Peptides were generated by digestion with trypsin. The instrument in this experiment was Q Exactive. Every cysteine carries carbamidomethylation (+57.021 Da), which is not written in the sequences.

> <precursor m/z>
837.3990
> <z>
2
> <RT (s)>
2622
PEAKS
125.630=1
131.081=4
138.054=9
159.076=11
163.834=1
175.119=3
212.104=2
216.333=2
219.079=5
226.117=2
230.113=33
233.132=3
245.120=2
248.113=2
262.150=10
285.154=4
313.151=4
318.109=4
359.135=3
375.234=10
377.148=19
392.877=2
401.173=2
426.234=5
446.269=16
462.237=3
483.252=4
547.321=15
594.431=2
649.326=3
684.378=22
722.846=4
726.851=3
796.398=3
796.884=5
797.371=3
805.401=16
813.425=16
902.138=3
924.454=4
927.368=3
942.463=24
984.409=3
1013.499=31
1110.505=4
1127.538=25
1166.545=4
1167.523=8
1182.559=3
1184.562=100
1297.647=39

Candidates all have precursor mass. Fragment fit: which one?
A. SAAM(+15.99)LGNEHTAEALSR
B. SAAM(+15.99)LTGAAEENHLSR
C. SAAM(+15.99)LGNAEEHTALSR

SAAM(+15.99)LGNAEEHTALSR, listed as C. In terms of matched b and y ions, the counts are 13 for A, 10 for B and 17 for C.

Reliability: 0.99
Assignments:
* 131.081 = a2
* 159.076 = b2
* 175.119 = y1
* 212.104 = b3-18
* 219.079 = int AM(+15.99)
* 230.113 = b3
* 245.120 = y2-17
* 262.150 = y2
* 285.154 = int LGN
* 313.151 = b4-64
* 359.135 = b4-18
* 375.234 = y3
* 377.148 = b4
* 426.234 = b5-64
* 446.269 = y4
* 483.252 = b6-64
* 547.321 = y5
* 649.326 = y12(2+)
* 684.378 = y6
* 722.846 = y13(2+)
* 796.398 = y7-17
* 805.401 = precursor-64(2+)
* 813.425 = y7
* 924.454 = y8-18
* 942.463 = y8
* 1013.499 = y9
* 1110.505 = y10-17
* 1127.538 = y10
* 1166.545 = y11-18
* 1184.562 = y11
* 1297.647 = y12